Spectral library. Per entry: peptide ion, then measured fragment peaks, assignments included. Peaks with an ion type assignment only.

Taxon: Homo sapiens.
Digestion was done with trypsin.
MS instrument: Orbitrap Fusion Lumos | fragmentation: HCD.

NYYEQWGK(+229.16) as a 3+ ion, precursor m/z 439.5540
136.0758:4353 imm. Y, 159.0919:6167 imm. W, 188.6413:154 y1^2
230.1706:1470 whole tag, 240.0983:371 internal EQ-H2O, 250.1191:3130 a2
258.1090:200 internal EQ, 261.0877:337 b2-NH3, 265.1188:839 internal YE-CO
278.1141:903 b2, 293.1139:940 internal YE, 299.1397:490 internal YY-CO
301.6794:768 y3-NH3^2, 327.1342:166 internal YY, 376.2768:2773 y1
421.1712:186 internal YEQ, 423.1680:230 b3-H2O, 424.1528:236 b3-NH3
433.2982:10000 y2, 441.1778:1179 b3, 570.2199:141 b4
602.3493:124 y3-NH3, 619.3775:1412 y3, 730.4089:372 y4-NH3
747.4304:131 y4
Conf.: 99%

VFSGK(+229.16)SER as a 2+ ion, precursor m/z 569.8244
120.0800:6660 imm. F, 158.0928:685 y1-NH3, 175.1180:9852 y1
219.1481:10000 a2, 230.1691:6512 whole tag, 247.1429:2203 b2
304.1633:726 y2, 334.1737:626 b3, 391.1934:1040 b4
403.2408:1672 y5^2, 438.2420:1204 y6-NH3^2, 446.7562:3278 y6^2
502.3182:1317 internal SGK(+229.16), 511.7759:2459 y7-NH3^2, 520.2901:7277 y7^2
560.8193:7602 parent-H2O^2, 589.3491:1136 internal SGK(+229.16)S, 649.3826:1103 internal FSGK(+229.16)
731.4200:659 b5-NH3, 748.4573:1975 b5, 788.4447:2329 y5-NH3
805.4671:1273 y5, 817.4684:839 b6-H2O, 835.4903:1630 b6
875.4778:7889 y6-NH3, 892.5032:7449 y6, 936.5320:2182 a7
964.5172:7252 b7, 1022.5444:2980 y7-NH3, 1039.5729:2837 y7
Conf.: 99%

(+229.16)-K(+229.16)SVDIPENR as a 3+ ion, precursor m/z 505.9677
158.0927:292 y1-NH3, 175.1191:1569 y1, 199.1085:221 internal PE-CO
227.1027:515 internal PE, 230.1705:2812 whole tag, 272.1351:795 y2-NH3
289.1621:3209 y2, 294.2180:529 b1^2, 337.7347:558 b2^2
341.1464:290 internal PEN, 387.2694:373 b3^2, 444.7819:10000 b4^2
498.2309:615 y4-NH3, 499.9634:466 parent-H2O^3, 500.2941:687 parent-NH3^3
501.3238:2640 b5^2, 515.2573:1321 y4, 549.8505:645 b6^2
611.3167:226 y5-NH3, 614.3701:1924 b7^2, 628.3406:3468 y5
671.3863:671 b8^2, 743.3695:519 y6, 842.4354:230 y7
888.5511:762 b4, 929.4653:677 y8, 1001.6360:410 b5
Conf.: 99%

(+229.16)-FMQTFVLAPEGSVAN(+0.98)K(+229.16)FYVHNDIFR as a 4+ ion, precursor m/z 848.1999
120.0805:7715 imm. F, 136.0754:1506 imm. Y, 175.1187:1808 y1
199.1071:1516 internal PE-CO, 227.1031:1763 internal PE, 230.1139:1661 internal QT
230.1699:3252 whole tag, 435.2703:1886 y3, 636.3351:2371 b3
719.3731:2993 b4-H2O, 737.3850:6203 b4, 784.4343:4892 y10^2
784.9340:5556 y10^2+i, 801.3950:1904 y6, 856.4612:1506 a5
877.4647:1512 y12^2, 877.9695:2385 y12^2+i, 884.4540:10000 b5
900.4766:1763 y7, 983.5197:8533 b6, 999.0205:2033 y15^2
1096.6061:2982 b7, 1103.5542:1413 y17-NH3^2, 1112.0704:7977 y17^2
1147.5989:2333 y18^2
Conf.: 98%

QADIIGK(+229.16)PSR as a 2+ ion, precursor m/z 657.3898
172.1073:1079 a2, 175.1181:1941 y1, 182.0916:595 b2-H2O
183.0756:777 b2-NH3, 200.1019:969 b2, 230.1693:2767 whole tag
297.1189:1709 b3-H2O, 298.1023:970 b3-NH3, 315.1293:2634 b3
342.1770:1123 y3-NH3, 359.2026:1920 y3, 387.2449:941 y5^2
400.2189:635 a4, 410.2028:857 b4-H2O, 411.1849:545 b4-NH3
415.2863:1333 internal GK(+229.16), 428.2129:947 b4, 443.7867:1216 y6^2
500.3286:10000 y7^2, 557.8441:1128 y8^2, 593.3589:906 y9^2
648.3844:7636 parent-H2O^2, 648.8763:9739 parent-NH3^2, 716.4599:437 y4
756.4583:2685 y5-NH3, 773.4819:4385 y5, 869.5375:1086 y6-NH3
886.5652:3826 y6, 938.5491:625 b7-NH3, 955.5724:830 b7
999.6485:1806 y7, 1097.6505:679 y8-NH3, 1114.6752:2882 y8
1185.7054:1344 y9
Conf.: 99%